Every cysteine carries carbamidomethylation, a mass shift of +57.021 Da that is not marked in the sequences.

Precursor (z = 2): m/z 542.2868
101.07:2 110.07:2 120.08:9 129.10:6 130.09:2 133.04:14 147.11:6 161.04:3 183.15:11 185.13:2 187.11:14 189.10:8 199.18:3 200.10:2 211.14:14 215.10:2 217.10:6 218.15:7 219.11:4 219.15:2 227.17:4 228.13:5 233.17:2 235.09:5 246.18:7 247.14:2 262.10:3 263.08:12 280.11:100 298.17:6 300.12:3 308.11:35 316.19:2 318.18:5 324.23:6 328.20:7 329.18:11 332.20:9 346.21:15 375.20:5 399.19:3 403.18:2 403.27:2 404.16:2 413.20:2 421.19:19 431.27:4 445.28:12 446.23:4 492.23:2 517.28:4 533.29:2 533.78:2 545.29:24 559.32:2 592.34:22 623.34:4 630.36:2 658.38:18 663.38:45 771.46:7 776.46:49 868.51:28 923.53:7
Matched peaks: 280.11 = a2 | 776.46 = y7 | 663.38 = y6 | 308.11 = b2 | 592.34 = y5 | 421.19 = b3 | 346.21 = y3 | 133.04 = a1 | 445.28 = y4 | 329.18 = y3-NH3 | 332.20 = y6²⁺ | 120.08 = Imm-F | 923.53 = y8 | 218.15 = y2 | 328.20 = y3-H2O | 147.11 = y1 | 129.10 = y1-H2O | 375.20 = int(FVQ) | 318.18 = int(AFV) | 228.13 = int(VQ) | 219.11 = int(AF) | 431.27 = int(LAFV) | 130.09 = y1-NH3 | 101.07 = Imm-Q | 219.15 = int(FV-CO) | 200.10 = int(QA) | 185.13 = int(LA) | 492.23 = b4 | 403.18 = b3-H2O | 247.14 = int(FV) | 533.29 = parent-H2O²⁺
Proposed sequence: CFLAFVQAK (confident)
Elemental formula: C51H78N12O12S | Precursor error: +0.7 ppm

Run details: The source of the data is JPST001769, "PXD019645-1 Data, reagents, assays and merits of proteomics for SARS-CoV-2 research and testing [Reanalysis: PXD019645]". The digestion used trypsin. These spectra were measured on Orbitrap Fusion Lumos.